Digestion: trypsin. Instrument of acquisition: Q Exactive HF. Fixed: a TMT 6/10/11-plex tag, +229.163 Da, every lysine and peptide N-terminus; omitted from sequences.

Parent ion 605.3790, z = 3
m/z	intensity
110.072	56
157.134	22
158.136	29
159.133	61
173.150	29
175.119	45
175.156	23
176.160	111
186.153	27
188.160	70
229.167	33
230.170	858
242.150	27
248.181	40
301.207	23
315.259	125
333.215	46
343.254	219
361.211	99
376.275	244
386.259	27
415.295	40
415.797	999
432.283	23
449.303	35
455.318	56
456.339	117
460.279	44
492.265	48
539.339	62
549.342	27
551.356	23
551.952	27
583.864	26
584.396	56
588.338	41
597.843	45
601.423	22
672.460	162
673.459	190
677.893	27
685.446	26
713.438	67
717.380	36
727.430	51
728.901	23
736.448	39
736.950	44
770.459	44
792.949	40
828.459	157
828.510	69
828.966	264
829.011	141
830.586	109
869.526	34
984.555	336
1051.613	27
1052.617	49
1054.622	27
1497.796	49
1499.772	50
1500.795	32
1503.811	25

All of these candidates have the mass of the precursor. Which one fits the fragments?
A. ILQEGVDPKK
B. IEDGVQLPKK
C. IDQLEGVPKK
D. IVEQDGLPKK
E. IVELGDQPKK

Answer: A
b and y ions matched to peaks: 12 for A, 6 for B, 7 for C, 6 for D and 6 for E.

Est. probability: 0.99
Peak assignments: y1+ at 376.275, y3+ at 830.586, y3++ at 415.797, y6++ at 551.356, y9++ at 736.448, b1+ at 343.254, b2+ at 456.339, b3+ at 584.396, b4+ at 713.438, b5+ at 770.459, b6+ at 869.526, b7+ at 984.555, a1+ at 315.259, a4+ at 685.446, int LQ at 242.150, int PK at 455.318, intact tag at 230.170, y9++ isotope at 736.950